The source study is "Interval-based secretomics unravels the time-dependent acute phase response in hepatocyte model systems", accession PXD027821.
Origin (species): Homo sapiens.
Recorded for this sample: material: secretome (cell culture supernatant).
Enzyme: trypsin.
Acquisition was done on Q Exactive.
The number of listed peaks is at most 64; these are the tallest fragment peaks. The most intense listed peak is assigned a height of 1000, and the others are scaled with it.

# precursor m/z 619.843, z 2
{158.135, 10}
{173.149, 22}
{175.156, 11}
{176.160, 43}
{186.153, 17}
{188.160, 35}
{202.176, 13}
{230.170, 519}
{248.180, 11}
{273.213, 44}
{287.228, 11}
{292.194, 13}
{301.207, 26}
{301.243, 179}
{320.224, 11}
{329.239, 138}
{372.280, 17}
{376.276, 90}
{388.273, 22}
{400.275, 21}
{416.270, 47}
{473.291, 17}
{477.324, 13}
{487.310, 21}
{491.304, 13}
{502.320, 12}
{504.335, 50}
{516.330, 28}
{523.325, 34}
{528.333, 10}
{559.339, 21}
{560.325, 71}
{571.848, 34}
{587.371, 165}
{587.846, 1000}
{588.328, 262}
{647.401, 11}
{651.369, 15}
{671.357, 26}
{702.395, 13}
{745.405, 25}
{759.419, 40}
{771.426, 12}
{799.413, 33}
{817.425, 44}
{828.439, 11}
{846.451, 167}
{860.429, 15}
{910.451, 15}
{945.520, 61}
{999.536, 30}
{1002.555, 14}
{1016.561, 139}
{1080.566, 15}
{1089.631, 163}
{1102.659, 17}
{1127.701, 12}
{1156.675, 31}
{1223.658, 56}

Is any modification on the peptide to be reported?
Yes. What should be reported: a TMT 6/10/11-plex tag on the N-terminus, oxidation on M5 and a TMT 6/10/11-plex tag on K7.

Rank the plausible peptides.
[+229.1629]-VSGDM[+15.9949]QK[+229.1629] - 0.99

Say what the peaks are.
230.170 = intact tag, 301.243 = a1, 329.239 = b1, 376.276 = y1, 388.273 = a2, 416.270 = b2, 473.291 = b3, 487.310 = y2-NH3, 504.335 = y2, 587.371 = y3-CH4SO, 587.846 = precursor-CH4SO(2+), 651.369 = y3, 671.357 = b5-CH4SO, 702.395 = y4-CH4SO, 759.419 = y5-CH4SO, 799.413 = b6-CH4SO, 846.451 = y6-CH4SO, 910.451 = y6

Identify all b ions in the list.
b1, b2 and b3.

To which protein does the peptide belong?
14 kDa phosphohistidine phosphatase (PHPT1, Q9NRX4), residues 60 to 66.